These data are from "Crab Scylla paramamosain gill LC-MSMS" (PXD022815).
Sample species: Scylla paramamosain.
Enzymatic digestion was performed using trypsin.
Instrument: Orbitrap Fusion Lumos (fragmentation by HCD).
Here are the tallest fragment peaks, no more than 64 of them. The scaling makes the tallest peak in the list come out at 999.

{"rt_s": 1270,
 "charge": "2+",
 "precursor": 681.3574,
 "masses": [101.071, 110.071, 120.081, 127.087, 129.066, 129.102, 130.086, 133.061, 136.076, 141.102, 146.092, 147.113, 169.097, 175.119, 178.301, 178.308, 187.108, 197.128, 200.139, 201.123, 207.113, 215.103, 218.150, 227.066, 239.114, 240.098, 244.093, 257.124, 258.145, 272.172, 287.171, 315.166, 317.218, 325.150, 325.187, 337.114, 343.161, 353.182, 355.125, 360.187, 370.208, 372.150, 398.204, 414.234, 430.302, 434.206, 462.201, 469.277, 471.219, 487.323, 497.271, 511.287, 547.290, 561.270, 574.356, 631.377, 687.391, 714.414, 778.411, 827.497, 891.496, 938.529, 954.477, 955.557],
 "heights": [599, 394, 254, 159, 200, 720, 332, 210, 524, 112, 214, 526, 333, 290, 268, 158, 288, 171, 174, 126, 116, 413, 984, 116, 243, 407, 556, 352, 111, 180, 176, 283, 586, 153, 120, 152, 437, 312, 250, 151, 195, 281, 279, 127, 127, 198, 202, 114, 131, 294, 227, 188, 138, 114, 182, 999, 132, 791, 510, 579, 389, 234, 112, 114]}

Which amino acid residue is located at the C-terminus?
Lysine (K).

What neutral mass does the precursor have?
The calculation (m/z − 1.00728) × 2 returns 1360.700 Da.

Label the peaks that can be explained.
147.11 y1 +K; 218.15 y2 +A; 317.22 y3 +V; 430.30 y4 +L; 487.32 y5 +G; 574.36 y6 +S; 631.38 y7 +G; 778.41 y8 +M(+15.99); 891.50 y9 +L; 215.10 b2 +VD; 343.16 b3 +Q; 471.22 b4 +Q; 129.10 y1-H2O; 130.09 y1-NH3; 200.14 y2-H2O; 201.12 y2-NH3; 714.41 y8-CH4SO; 827.50 y9-CH4SO; 955.56 y10-CH4SO; 325.15 b3-H2O; 187.11 a2; 315.17 a3; 258.15 int(SGL); 370.21 int(QQL); 372.15 int(DQQ); 101.07 imm Q

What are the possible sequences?
VDQQLM(+15.99)GSGLVAK
Posterior probability: 99%
Alternatives: nothing close